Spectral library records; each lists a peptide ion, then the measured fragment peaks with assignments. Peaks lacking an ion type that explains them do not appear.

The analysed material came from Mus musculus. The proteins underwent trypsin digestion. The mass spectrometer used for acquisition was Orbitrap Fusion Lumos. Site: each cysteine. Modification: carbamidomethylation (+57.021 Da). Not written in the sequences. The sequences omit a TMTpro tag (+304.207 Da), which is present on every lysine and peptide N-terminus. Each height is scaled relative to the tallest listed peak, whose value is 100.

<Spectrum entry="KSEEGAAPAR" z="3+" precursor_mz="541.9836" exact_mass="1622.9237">
<MZ>158.0938 175.1198 305.2155 326.1832 343.2097 414.2478 570.3366 605.8534 641.3694 671.3495 800.3951 887.4261</MZ>
<rel>15.35 100.00 22.12 67.41 30.31 15.72 40.34 54.52 41.40 41.88 14.52 48.24</rel>
<ion>"y1-NH3" "y1" "tag ion" "y3-NH3" "y3" "y4" "b5++" "b6++" "b7++" "y7" "y8" "y9"</ion>
</Spectrum>
Confidence in the match: 99%

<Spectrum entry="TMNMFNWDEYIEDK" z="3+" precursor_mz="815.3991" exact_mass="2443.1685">
<MZ>104.0532 120.0813 136.0763 159.0922 273.1358 301.1314 302.1132 305.2155 406.2654 451.3223 537.3071 566.3486 651.3473 677.3782 695.3928 754.3966 782.3891 808.4759 901.4689 929.4557 971.5480 1015.5028 1043.5010</MZ>
<rel>21.75 69.25 52.80 75.74 10.43 12.11 12.96 26.51 18.43 51.53 16.22 44.54 89.54 18.85 71.42 22.50 100.00 31.81 17.29 46.15 11.78 10.69 60.69</rel>
<ion>"imm. M" "imm. F" "imm. Y" "imm. W" "NW-CO internal" "NW internal" "WD internal" "tag ion" "b1" "y1" "b2" "y2" "b3" "y3-H2O" "y3" "a4" "b4" "y4" "a5" "b5" "y5" "a6" "b6"</ion>
</Spectrum>
Confidence in the match: 99%

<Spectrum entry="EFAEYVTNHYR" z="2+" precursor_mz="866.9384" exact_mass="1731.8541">
<MZ>110.0717 136.0766 175.1204 305.2176 434.2596 475.2426 781.4139 944.4685 952.4711 1081.5125 1299.6268</MZ>
<rel>100.00 18.76 52.02 25.32 41.44 21.27 35.36 22.18 26.04 17.25 20.46</rel>
<ion>"imm. H" "imm. Y" "y1" "tag ion" "b1" "y3" "b4" "b5" "y7" "y8" "y10"</ion>
</Spectrum>
Confidence in the match: 99%

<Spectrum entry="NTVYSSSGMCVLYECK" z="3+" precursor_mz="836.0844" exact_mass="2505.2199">
<MZ>104.0532 136.0762 305.2154 419.2603 451.3227 520.3088 591.3798 611.3533 619.3763 722.3912 740.3973 782.4403 851.4642 869.4711 903.4642 938.4988 956.5082 1016.5424 1043.5425 1082.5535 1100.5576 1203.6049 1231.6006</MZ>
<rel>13.84 54.48 20.44 8.72 56.14 26.73 8.66 64.89 100.00 13.76 44.27 74.39 11.31 29.75 42.51 9.92 17.03 19.93 9.85 8.69 31.04 11.42 20.85</rel>
<ion>"imm. M" "imm. Y" "tag ion" "b1" "y1" "b2" "a3" "y2" "b3" "y3-H2O" "y3" "b4" "b5-H2O" "b5" "y4" "b6-H2O" "b6" "y5" "b7" "b8-H2O" "b8" "a9" "b9"</ion>
</Spectrum>
Confidence in the match: 99%